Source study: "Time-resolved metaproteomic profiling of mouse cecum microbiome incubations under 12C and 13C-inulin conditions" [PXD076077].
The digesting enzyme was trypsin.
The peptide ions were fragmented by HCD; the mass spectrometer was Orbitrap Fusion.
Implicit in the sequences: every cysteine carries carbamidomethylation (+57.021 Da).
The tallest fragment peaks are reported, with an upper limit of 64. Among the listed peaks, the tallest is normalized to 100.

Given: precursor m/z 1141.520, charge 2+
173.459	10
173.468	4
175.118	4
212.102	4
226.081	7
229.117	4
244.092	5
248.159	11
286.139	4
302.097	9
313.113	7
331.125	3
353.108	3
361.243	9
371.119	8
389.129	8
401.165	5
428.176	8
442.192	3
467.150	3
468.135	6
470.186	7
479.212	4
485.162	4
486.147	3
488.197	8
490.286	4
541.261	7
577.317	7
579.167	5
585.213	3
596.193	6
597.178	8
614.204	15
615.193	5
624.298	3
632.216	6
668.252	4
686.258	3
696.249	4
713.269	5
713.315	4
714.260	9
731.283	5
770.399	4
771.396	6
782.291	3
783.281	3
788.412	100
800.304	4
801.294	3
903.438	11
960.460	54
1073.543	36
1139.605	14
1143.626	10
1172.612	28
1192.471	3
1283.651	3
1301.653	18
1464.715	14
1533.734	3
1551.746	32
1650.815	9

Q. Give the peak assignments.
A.
mz,ion
248.159,y2 +TK
361.243,y3 +I
490.286,y4 +E
577.317,y5 +S
788.412,y7 +PN
903.438,y8 +D
960.460,y9 +G
1073.543,y10 +L
1172.612,y11 +V
1301.653,y12 +E
1464.715,y13 +Y
1551.746,y14 +S
1650.815,y15 +V
244.092,b2 +EN
331.125,b3 +S
632.216,b6 +N(deam)GE
731.283,b7 +V
770.399,y7-H2O
1283.651,y12-H2O
1533.734,y14-H2O
226.081,b2-H2O
313.113,b3-H2O
485.162,b5-H2O
486.147,b5-NH3
614.204,b6-H2O
713.269,b7-H2O
714.260,b7-NH3
800.304,b8-H2O
801.294,b8-NH3
212.102,PN internal
229.117,EV internal
286.139,GEV internal
302.097,N(deam)GE internal
389.129,SN(deam)GE internal
401.165,N(deam)GEV internal
428.176,PNSE internal
479.212,EVSY internal
541.261,PNSEI internal

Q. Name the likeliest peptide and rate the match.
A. ENSN(deam)GEVSYEVLGDPNSEITK, 95%